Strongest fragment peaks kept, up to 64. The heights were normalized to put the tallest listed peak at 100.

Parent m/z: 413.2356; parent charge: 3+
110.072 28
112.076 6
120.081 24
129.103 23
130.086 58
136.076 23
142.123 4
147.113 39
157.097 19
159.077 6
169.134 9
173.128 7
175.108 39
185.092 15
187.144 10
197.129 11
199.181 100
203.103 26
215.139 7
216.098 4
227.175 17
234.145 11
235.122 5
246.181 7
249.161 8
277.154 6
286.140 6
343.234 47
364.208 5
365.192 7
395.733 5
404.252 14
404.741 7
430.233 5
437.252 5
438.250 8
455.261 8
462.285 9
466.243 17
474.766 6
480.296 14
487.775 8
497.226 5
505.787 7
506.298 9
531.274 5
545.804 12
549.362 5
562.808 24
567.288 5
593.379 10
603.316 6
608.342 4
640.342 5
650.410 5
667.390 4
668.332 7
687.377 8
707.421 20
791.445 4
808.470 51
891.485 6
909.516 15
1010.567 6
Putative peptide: LSRVSSGFGLSK [0.99]
Mods: none | Chemical formula: C54H92N16O17 | Monoisotopic mass: 1236.6826 Da | Error: +1.9 ppm | Share of listed intensity explained: 23% | Backbone bonds with an ion: 6 of 11 | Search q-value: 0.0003 | Residues the ladder does not order: S2-S6, G9-L10
Fragment annotation: immonium F (120.081), y1-H2O+ (129.103), y1-NH3+ (130.086), y1+ (147.113), a2+ (173.128), y2+ (234.145), y4+ (404.252), y11++ (562.808), y6+ (608.342), b7+ (687.377)
Further peaks fit a co-eluting peptide: IITTTNLHPVK (3+), giving b2+ (227.175), y2+ (246.181), y3+ (343.234), y4+ (480.296), y5+ (593.379), y6+ (707.421), y7+ (808.470), y8+ (909.516), y9+ (1010.567)

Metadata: Species: Mus musculus. Sample conditions: strain: C57BL/10J; extract: SDS lysate, MED FASP LysC and trypsin digest. The protease here was trypsin. Instrument used: Q Exactive HF. Fragmentation used: HCD.